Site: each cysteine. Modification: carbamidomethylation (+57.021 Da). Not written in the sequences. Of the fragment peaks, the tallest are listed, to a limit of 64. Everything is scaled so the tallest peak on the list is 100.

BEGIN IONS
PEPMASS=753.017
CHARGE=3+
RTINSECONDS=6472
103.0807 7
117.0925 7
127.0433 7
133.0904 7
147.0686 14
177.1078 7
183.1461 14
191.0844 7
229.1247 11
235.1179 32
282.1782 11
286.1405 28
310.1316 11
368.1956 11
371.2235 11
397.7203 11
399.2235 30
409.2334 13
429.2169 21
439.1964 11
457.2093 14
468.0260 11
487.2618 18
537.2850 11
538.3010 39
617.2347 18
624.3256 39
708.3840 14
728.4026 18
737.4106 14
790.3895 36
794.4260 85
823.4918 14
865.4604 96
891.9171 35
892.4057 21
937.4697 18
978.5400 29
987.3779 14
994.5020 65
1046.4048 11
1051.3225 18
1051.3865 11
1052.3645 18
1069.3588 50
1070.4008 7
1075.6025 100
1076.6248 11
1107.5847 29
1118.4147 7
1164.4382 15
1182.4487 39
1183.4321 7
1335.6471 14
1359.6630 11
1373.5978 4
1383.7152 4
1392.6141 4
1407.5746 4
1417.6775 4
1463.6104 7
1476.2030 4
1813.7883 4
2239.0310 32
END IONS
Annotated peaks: 409.23 y3, 537.29 y4, 624.33 y5, 737.41 y6, 794.43 y7, 397.72 y7^2, 865.46 y8, 978.54 y9, 1075.60 y10, 538.30 y10^2, 891.92 y16^2, 1069.36 b9, 1182.45 b10, 1463.61 b13, 235.12 y2-H2O, 457.21 b4-H2O, 617.23 b5-H2O, 1164.44 b10-H2O
Top hit: EPTFCM[Oxidation]GDDIPLAGLSQRPH
Conf.: very strong, 99%
Lower-ranked matches: -
Modifications: oxidation on M6 | Formula: C96H149N27O32S2 | Theoretical neutral mass: 2256.0303 Da | Bonds covered: 10 of 19 | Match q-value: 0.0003 | Measured neutral mass: 2256.029 Da | Residues the ladder does not order: E1-F4, C5-D9, R18-H20

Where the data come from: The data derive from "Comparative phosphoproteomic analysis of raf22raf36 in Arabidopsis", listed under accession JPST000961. Sampled organism(s): Arabidopsis thaliana. Digested with trypsin. Data were collected on TripleTOF 5600.